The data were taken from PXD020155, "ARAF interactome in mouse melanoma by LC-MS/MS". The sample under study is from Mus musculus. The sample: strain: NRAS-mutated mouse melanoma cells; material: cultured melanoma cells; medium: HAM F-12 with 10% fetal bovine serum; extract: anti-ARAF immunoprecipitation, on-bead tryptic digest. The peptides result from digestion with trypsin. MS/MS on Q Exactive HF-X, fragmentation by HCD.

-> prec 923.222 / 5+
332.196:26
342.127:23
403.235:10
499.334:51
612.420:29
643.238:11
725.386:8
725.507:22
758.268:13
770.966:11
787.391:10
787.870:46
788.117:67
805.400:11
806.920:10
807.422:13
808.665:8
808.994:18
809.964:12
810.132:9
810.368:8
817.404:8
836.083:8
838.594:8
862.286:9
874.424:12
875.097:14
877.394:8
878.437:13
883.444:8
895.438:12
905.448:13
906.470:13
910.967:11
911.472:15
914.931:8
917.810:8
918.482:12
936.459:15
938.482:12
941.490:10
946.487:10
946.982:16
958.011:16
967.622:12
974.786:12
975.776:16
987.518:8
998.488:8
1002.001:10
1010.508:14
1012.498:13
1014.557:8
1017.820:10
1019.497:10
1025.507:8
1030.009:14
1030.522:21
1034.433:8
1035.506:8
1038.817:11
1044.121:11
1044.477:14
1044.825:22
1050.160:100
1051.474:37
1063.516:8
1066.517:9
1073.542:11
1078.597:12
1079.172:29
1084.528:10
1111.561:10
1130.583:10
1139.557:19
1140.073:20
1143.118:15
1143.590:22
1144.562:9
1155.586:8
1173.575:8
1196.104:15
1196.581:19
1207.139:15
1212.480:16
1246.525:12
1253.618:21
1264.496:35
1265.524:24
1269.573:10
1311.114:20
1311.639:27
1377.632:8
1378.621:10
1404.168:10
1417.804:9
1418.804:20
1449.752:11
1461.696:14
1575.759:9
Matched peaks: 499.334 y4, 612.420 y5, 725.507 y6, 838.594 y7, 967.622 y8, 1449.752 y12, 725.386 y12^2, 806.920 y13^2, 910.967 y15^2, 946.487 y16^2, 1010.508 y17^2, 1139.557 y19^2, 1196.104 y20^2, 1253.618 y21^2, 836.083 y21^3, 1311.114 y22^2, 874.424 y22^3, 1404.168 y23^2, 936.459 y23^3, 1461.696 y24^2, 974.786 y24^3, 1017.820 y25^3, 1050.160 y26^3, 1079.172 y27^3, 332.196 b3, 403.235 b4, 805.400 b7, 1264.496 b11, 1002.001 y17-NH3^2, 1066.517 y18-NH3^2, 787.391 b7-H2O, 1246.525 b11-H2O, 342.127 internal-PED, 643.238 internal-PEDWD, 758.268 internal-PEDWDD, 807.422 y13^2+i, 911.472 y15^2+i, 946.982 y16^2+i
Hits:
#1 AFLATDWNDDDLSPEDWDDLEEQAAHYHDDDELILPVKR (prob. 99%)
Mods: none; Formula: C203H291N51O73; Monoisotopic mass: 4611.0626 Da; Cleavages seen: 23 of 38; Protein match: BC005685 protein (BC005685, Q99J11); Position in protein: 7-45; Residues the ladder does not order: A1-L3, T5-W7, N8-D11, A25-H26, H28-D31, P36-R39